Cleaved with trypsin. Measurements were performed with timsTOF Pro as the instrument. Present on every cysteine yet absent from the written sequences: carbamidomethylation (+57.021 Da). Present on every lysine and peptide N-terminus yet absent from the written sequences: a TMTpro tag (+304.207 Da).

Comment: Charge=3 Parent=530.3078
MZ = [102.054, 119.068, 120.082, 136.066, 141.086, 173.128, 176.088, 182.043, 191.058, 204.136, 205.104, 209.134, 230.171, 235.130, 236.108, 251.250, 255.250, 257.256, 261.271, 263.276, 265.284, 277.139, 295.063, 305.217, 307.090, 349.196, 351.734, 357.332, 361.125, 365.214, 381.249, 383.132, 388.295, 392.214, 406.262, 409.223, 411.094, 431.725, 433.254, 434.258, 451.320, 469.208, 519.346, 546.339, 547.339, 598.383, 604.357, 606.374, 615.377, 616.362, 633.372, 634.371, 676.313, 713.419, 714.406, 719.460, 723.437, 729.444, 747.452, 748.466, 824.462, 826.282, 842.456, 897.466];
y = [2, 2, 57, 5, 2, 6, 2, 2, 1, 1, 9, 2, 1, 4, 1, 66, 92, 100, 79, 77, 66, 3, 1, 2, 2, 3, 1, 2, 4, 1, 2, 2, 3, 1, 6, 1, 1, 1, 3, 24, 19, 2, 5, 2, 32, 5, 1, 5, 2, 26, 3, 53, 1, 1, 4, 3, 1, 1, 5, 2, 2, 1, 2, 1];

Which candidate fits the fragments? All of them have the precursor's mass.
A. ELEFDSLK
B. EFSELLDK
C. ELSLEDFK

C. Matched b and y ions stand at 3 for A, 2 for B and 8 for C.

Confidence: secure
Peak annotations: y1 +K 451.320; y2 +F 598.383; y3 +D 713.419; y4 +E 842.456; b1 +E 434.258; b2 +L 547.339; b3 +S 634.371; b4 +L 747.452; y4-H2O 824.462; b3-H2O 616.362; b4-H2O 729.444; a1 406.262; a2 519.346; a3 606.374; a4 719.460; E immonium 102.054; F immonium 120.082